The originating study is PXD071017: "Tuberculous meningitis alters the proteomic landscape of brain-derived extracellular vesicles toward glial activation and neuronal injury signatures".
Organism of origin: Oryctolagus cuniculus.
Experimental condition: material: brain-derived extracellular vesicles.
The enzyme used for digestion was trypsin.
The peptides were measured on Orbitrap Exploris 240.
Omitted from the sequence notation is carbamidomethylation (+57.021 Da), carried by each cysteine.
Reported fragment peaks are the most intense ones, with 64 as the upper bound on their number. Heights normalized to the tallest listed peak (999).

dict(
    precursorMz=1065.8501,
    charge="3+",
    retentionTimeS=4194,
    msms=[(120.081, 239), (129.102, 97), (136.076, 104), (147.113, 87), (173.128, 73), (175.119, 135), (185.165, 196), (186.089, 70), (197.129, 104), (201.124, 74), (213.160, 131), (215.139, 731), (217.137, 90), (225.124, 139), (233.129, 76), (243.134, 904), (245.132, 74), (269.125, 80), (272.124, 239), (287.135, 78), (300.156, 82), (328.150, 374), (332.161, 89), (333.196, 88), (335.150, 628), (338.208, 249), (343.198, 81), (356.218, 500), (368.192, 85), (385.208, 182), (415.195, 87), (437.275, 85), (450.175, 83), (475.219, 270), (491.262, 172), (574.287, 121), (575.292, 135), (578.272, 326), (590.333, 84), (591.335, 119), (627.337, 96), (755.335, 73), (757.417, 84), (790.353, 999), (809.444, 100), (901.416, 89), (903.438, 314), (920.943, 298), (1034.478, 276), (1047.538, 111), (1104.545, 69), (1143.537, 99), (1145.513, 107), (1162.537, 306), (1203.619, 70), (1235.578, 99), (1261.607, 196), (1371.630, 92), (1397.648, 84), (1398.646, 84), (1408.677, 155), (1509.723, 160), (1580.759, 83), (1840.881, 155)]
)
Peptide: EILVGDVGQTVEDPYATFVQMLPDKDCR, firm, 99%
Modifications: only the fixed ones; Molecular formula: C139H219N35O47S2; Precursor error: +0.6 ppm; Intensity explained: 74%; Cleavages seen: 17 of 27; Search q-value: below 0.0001; From protein: ADF-H domain-containing protein (A0A5F9C8D3); Species: Oryctolagus cuniculus; Neutral mass: 3194.528 Da
What each peak is: immonium F 120.081 | immonium Y 136.076 | internal-TV-CO 173.128 | y_1+ 175.119 | internal-LV-CO 185.165 | internal-GQ 186.089 | internal-TV 201.124 | internal-LV 213.160 | a_2+ 215.139 | internal-ML-CO 217.137 | b_2-H2O+ 225.124 | b_2+ 243.134 | internal-ML 245.132 | internal-GQT-H2O 269.125 | internal-VGD 272.124 | internal-GQT 287.135 | internal-PYA 332.161 | y_2+ 335.150 | b_3-H2O+ 338.208 | b_3+ 356.218 | internal-LVGD 385.208 | b_4-H2O+ 437.275 | y_3+ 450.175 | y_4+ 578.272 | b_6+ 627.337 | y_6+ 790.353 | y_7+ 903.438 | y_15++ 920.943 | y_8+ 1034.478 | y_9-NH3+ 1145.513 | y_9+ 1162.537 | y_21++ 1235.578 | y_10+ 1261.607 | y_11+ 1408.677 | y_12+ 1509.723 | y_13+ 1580.759 | y_15+ 1840.881